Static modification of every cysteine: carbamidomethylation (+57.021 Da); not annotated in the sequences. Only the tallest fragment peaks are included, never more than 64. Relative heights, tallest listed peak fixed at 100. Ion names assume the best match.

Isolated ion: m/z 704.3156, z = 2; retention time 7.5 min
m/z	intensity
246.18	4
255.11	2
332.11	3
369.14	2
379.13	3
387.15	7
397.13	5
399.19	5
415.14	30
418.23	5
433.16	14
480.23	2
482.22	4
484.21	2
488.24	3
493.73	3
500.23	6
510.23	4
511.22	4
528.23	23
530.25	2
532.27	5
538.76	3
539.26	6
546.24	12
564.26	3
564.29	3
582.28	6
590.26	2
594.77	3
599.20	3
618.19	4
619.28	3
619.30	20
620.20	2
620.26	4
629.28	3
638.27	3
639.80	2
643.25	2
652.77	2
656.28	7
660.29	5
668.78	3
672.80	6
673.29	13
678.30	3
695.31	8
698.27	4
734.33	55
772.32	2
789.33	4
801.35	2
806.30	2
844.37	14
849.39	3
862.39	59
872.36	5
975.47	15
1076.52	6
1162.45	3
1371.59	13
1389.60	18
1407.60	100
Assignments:
y2	246.18
b3	332.11
b4-18	415.14
y4	418.23
b4	433.16
y9^2	488.24
b5-18	528.23
y10-17^2	530.25
y5	532.27
y10^2	538.76
b5	546.24
y11^2	582.28
y6	619.30
y12^2	639.80
b6-18	656.28
p-18^2	695.31
y7	734.33
b7	789.33
y8-18	844.37
y8	862.39
y9	975.47
y10	1076.52
b11	1162.45
First choice: EDSTIQDSNGDVK, probability 0.99
Modifications: none
Matched intensity: 53%
Protein: SWI/SNF complex subunit SWI3 (SWI3, P32591)

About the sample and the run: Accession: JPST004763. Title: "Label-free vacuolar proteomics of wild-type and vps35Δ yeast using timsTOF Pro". Source organism: Saccharomyces cerevisiae. Proteins were digested with trypsin. Mass spectrometer used: timsTOF Pro.